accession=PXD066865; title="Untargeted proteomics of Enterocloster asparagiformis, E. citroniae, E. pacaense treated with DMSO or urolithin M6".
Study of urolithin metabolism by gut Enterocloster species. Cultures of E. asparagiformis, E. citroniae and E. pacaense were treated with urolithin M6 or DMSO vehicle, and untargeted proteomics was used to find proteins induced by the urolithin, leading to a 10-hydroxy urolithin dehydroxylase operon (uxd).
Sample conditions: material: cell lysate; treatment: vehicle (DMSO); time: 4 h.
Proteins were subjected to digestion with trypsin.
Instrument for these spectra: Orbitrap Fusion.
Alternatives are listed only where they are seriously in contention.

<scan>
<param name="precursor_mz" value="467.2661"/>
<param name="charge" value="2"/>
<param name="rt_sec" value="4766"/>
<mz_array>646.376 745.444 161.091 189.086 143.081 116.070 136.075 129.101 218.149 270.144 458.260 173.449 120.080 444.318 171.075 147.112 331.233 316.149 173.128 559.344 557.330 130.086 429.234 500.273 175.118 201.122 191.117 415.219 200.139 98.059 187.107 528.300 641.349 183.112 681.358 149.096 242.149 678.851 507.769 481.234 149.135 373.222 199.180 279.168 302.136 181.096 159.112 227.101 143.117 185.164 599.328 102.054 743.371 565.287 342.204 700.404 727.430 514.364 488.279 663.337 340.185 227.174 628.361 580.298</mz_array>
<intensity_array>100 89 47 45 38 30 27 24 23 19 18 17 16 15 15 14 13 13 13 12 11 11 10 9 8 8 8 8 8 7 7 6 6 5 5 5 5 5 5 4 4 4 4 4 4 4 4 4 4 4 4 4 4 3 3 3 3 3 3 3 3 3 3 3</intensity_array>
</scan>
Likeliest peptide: STVSDLLAK - firm, 99%
Modifications: none | Theoretical neutral mass: 932.5179 Da | Error: -0.2 ppm | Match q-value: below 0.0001 | Protein match: Kinase (ABID13_005698, A0ABV2G6W5) | Precursor neutral mass: 932.518 Da
Assigned peaks:
- y1-H2O, 129.101
- y1-NH3, 130.086
- y1, 147.112
- int VS-CO, 159.112
- a2, 161.091
- b2-H2O, 171.075
- int VS, 187.107
- b2, 189.086
- int LL-CO, 199.180
- y2-H2O, 200.139
- y2-NH3, 201.122
- y2, 218.149
- int LL, 227.174
- b3-H2O, 270.144
- int VSD, 302.136
- int SDL, 316.149
- y3, 331.233
- int DLL, 342.204
- y7++, 373.222
- int VSDL, 415.219
- int SDLL, 429.234
- y4, 444.318
- precursor-H2O++, 458.260
- y5, 559.344
- y6-H2O, 628.361
- y6, 646.376
- y7-H2O, 727.430
- y7, 745.444